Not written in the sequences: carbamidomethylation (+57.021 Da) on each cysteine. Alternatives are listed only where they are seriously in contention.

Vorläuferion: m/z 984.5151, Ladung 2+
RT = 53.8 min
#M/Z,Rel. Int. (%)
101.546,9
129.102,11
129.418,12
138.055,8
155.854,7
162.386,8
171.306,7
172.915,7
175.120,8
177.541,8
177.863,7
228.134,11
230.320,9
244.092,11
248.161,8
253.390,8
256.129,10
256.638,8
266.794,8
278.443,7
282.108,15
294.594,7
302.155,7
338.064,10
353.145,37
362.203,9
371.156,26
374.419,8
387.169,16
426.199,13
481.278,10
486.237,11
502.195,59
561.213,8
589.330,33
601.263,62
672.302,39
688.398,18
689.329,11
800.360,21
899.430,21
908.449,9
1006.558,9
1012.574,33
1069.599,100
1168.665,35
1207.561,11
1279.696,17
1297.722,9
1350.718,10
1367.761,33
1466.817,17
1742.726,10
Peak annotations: 129.102: y1-H2O, 228.134: internal QV, 248.161: y2, 256.129: internal PSA, 282.108: b3-H2O, 302.155: internal AMV, 353.145: b4-H2O, 362.203: y3, 371.156: b4, 387.169: internal PSAM, 486.237: internal PSAMV, 502.195: b5, 589.330: y5, 601.263: b6, 672.302: b7, 688.398: y6, 800.360: b8, 899.430: b9, 1012.574: y9, 1069.599: y10, 1168.665: y11, 1279.696: y12-NH3, 1367.761: y13
Proposed sequence: DPSAMVAQVGPQVVNINTK
ID confidence: very high, 99%
Elemental formula: C84H142N24O28S
Calculated mass: 1967.0146 Da
Bond coverage: 11 of 18
Source protein: Serine protease, putative (MT0133, L7N4F0)
Location: 51-69
Measured neutral mass: 1967.016 Da
Specificity: one end was not made by the enzyme

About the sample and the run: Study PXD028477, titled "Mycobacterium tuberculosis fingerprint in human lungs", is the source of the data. Species listed for the study: Homo sapiens and Mycobacterium tuberculosis H37Rv. Conditions of this sample: material: exhaled breath condensate; extract: total protein, trypsin digest. The digest was prepared with trypsin. Instrument used: Q Exactive HF-X.